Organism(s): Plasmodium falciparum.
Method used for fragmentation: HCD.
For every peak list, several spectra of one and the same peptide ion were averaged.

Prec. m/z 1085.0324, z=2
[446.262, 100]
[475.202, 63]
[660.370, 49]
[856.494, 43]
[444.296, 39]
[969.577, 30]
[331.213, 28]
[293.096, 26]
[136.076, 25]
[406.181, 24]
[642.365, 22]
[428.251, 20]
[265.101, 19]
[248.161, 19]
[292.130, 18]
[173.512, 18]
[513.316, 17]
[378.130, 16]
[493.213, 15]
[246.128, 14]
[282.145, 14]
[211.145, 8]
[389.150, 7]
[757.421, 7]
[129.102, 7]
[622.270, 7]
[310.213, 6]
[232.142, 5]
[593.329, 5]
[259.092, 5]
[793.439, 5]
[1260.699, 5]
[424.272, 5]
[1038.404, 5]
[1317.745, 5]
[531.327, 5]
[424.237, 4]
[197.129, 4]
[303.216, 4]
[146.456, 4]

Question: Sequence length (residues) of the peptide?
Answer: 17 amino acid residues.

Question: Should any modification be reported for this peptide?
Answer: Yes, it bears an iTRAQ 4-plex tag on the N-terminus and carbamidomethylation on C14.

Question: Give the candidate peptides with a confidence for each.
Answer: [iTRAQ4plex]-SVISEPVLYQMEEC[Carbamidomethyl]IDI
Confidence: almost certain, 99%
Lower-ranked matches: -

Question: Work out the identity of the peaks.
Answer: b1 at 232.142 | b2 at 331.213 | b3 at 444.296 | b4 at 531.327 | b5 at 660.370 | b6 at 757.421 | b7 at 856.494 | b8 at 969.577 | b10 at 1260.699 | b4-H2O at 513.316 | b5-H2O at 642.365 | a2 at 303.216 | int. PVL at 310.213 | int. QME at 389.150 | Imm-Y at 136.076

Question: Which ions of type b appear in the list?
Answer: b1, b2, b3, b4, b5, b6, b7, b8 and b10.

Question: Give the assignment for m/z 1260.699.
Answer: m/z 1260.699 represents b10, namely the first 10 residues (SVISEPVLYQ), charge 1+.